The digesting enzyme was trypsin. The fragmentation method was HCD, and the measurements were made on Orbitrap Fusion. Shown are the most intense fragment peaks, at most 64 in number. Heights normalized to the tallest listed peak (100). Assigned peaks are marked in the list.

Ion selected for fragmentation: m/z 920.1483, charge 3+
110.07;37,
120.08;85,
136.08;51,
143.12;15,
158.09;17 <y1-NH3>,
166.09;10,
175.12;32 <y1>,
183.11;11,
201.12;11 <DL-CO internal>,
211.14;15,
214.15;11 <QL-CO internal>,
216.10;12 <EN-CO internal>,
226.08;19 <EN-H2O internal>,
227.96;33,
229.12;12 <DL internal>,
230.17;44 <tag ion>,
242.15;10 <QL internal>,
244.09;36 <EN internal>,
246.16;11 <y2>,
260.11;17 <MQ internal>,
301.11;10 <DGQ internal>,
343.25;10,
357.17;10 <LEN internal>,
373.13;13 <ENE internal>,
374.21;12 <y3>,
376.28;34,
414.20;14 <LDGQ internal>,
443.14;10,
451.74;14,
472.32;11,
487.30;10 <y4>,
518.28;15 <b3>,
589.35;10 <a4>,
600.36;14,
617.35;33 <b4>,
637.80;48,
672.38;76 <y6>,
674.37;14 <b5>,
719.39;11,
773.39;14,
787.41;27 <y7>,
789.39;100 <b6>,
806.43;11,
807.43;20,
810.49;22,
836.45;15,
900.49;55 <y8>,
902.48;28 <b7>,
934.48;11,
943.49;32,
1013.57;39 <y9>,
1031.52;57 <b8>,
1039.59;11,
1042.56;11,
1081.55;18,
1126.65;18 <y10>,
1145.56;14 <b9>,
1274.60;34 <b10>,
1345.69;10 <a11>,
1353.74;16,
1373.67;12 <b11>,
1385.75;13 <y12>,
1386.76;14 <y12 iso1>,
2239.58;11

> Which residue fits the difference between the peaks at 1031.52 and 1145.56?
The match is asparagine (N): gap 114.04, residue mass 114.04.

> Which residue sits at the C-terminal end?
Arginine, i.e. R.

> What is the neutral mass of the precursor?
A neutral mass of 2757.423 Da follows from (m/z − 1.00728) × 3.

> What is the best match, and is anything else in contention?
1. [+229.1629]-NSSVGDLENEVMQLILDGQIQAR | 0.99